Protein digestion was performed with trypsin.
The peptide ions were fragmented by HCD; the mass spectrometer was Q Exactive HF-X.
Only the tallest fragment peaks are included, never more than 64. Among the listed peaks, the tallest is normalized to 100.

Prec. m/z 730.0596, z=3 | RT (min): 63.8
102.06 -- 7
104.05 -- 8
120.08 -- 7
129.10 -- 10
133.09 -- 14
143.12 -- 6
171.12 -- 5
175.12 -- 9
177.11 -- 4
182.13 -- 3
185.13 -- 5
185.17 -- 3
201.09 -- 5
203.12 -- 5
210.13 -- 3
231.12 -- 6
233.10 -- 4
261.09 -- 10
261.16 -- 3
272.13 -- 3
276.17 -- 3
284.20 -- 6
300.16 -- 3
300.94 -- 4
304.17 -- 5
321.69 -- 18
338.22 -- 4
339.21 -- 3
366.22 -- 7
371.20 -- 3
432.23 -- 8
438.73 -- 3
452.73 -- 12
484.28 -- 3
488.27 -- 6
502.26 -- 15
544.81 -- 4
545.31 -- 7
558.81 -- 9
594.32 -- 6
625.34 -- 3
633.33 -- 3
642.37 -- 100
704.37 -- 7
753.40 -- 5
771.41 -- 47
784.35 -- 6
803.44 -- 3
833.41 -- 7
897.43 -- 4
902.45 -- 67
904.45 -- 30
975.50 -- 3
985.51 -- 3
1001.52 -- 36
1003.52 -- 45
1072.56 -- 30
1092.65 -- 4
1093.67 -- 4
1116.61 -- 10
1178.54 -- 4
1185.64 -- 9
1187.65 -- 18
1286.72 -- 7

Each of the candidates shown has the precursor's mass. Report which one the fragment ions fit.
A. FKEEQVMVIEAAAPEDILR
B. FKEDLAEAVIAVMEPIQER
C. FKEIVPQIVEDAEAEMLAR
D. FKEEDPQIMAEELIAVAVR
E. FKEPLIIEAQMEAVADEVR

Final answer: B, FKEDLAEAVIAVMEPIQER. The b and y ion matches total 2 for A, 24 for B, 2 for C, 2 for D and 3 for E.

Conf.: 99%
Fragment assignments:
102.06 → immonium E
104.05 → immonium M
120.08 → immonium F
143.12 → internal AV-CO
171.12 → internal AV
175.12 → y1
185.13 → internal LA
201.09 → internal AE
203.12 → internal VM-CO
231.12 → internal VM
233.10 → internal ME-CO
261.09 → internal ME
272.13 → internal AEA
276.17 → b2
284.20 → internal AVI
300.16 → internal DLA
304.17 → y2
321.69 → y5 2+
339.21 → internal PIQ
371.20 → internal IQE
432.23 → y3
452.73 → b8 2+
502.26 → b9 2+
545.31 → y4
558.81 → b10 2+
594.32 → b11 2+
625.34 → y5-NH3
633.33 → b5
642.37 → y5
704.37 → b6
753.40 → y6-H2O
771.41 → y6
833.41 → b7
902.45 → y7
904.45 → b8
985.51 → b9-H2O
1001.52 → y8
1003.52 → b9
1072.56 → y9
1116.61 → b10
1185.64 → y10
1187.65 → b11
1286.72 → b12